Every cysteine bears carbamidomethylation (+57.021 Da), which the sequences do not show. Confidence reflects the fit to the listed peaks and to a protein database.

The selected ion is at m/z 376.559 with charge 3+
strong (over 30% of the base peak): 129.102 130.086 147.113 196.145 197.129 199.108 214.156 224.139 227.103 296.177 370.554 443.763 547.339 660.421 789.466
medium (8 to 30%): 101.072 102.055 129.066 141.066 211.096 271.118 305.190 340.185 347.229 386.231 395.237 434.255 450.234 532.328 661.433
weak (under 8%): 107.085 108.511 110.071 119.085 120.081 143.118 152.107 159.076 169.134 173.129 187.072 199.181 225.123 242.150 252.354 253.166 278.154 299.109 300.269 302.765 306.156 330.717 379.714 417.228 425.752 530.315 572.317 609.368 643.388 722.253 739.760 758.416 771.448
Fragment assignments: a1 = 101.072, Imm-E = 102.055, y1-18 = 129.102, y1-17 = 130.086, y1 = 147.113, int PE-28 = 199.108, a2 = 214.156, b2-18 = 224.139, b2-17 = 225.123, int PE = 227.103, b2 = 242.150, y2 = 278.154, y7^3+ = 296.177, y5^2+ = 330.717, int LPE = 340.185, p-18^3+ = 370.554, y6-18^2+ = 386.231, y6^2+ = 395.237, y3-17 = 417.228, y3 = 434.255, y7^2+ = 443.763, b4-18 = 450.234, y4-17 = 530.315, y4 = 547.339, y5 = 660.421, y6 = 789.466
Suggested sequence: QLPELIRMK (99%)
Mods: none | Molecular formula: C50H90N14O13S | Intensity explained: 64% | Backbone bonds with an ion: 7 of 8 | Species: Homo sapiens | Order not fixed by the main ion series: Q1-L2

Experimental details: This one is from Homo sapiens. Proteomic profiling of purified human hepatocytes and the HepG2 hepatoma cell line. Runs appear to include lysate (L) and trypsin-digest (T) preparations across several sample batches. Conditions of this sample: method: Q Exactive, LC-MS/MS. Proteolytic enzyme: trypsin. Precursor fragmentation: HCD.